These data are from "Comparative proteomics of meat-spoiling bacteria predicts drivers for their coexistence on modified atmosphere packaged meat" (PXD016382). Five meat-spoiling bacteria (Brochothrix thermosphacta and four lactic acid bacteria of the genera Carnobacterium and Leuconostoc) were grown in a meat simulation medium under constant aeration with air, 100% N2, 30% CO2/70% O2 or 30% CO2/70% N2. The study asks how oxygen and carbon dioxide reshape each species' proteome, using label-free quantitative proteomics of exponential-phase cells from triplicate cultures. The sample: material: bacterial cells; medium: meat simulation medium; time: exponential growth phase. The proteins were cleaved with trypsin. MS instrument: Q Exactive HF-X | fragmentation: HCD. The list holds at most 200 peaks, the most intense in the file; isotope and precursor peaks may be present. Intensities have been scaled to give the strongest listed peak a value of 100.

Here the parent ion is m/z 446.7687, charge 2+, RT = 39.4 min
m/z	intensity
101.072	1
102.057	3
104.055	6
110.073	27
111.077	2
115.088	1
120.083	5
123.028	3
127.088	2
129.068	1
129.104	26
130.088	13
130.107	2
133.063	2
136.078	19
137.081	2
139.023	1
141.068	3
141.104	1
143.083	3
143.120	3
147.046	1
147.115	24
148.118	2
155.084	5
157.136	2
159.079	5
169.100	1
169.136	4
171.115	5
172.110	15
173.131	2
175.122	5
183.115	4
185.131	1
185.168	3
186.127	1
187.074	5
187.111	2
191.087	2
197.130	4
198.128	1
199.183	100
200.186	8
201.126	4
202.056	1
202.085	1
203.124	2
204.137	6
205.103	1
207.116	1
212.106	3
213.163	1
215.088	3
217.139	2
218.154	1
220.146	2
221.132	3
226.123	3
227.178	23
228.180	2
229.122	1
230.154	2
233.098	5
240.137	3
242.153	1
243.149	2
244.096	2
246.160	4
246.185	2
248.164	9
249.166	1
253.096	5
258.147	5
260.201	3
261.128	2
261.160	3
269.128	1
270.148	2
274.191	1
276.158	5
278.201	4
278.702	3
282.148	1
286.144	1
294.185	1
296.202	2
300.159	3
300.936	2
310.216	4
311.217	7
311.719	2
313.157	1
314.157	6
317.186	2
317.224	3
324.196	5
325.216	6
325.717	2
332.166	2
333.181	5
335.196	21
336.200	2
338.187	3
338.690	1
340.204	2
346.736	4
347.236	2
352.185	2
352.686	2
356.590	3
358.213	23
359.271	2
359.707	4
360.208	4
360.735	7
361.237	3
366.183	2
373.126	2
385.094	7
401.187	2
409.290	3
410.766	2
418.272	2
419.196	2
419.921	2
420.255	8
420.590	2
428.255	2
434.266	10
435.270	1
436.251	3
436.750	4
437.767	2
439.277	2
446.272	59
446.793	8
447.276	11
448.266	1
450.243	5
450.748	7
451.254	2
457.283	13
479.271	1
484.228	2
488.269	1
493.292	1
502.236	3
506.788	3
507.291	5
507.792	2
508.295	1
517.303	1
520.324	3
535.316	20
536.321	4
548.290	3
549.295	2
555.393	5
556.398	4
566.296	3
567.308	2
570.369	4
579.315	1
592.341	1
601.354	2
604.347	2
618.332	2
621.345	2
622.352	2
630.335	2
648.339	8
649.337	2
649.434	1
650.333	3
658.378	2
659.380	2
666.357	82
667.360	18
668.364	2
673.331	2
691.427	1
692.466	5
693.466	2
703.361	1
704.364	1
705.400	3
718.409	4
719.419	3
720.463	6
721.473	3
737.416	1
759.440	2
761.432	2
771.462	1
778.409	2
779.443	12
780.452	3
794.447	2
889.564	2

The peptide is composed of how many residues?
8 residues.

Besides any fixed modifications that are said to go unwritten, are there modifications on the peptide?
Negative.

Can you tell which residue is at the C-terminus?
Lysine, K.

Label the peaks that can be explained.
104.055 [immonium M], 129.104 [y1-H2O], 130.088 [y1-NH3], 130.107 [y1-H2O 13C], 147.115 [y1], 148.118 [y1 13C], 169.100 [internal VS-H2O], 173.131 [internal TV-CO], 183.115 [internal TV-H2O], 187.111 [internal VS], 199.183 [a2], 200.186 [a2 13C], 201.126 [internal TV], 205.103 [internal MT-CO], 215.088 [internal MT-H2O], 227.178 [b2], 228.180 [b2 13C], 230.154 [y2-H2O], 233.098 [internal MT], 248.164 [y2], 249.166 [y2 13C], 314.157 [internal MTV-H2O], 317.186 [y3-H2O], 332.166 [internal MTV], 335.196 [y3], 336.200 [y3 13C], 434.266 [y4], 435.270 [y4 13C], 437.767 [p-H2O++], 517.303 [y5-H2O], 535.316 [y5], 536.321 [y5 13C], 666.357 [y6], 667.360 [y6 13C], 668.364 [y6 13C2], 761.432 [y7-H2O], 779.443 [y7], 780.452 [y7 13C]

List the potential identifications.
LIMTVSTK
Reliability: 99%
Alternative assignments: -

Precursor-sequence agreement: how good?
The theoretical m/z is 446.7622, which gives an error of +14.4 ppm.

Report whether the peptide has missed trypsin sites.
No.

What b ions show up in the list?
b2.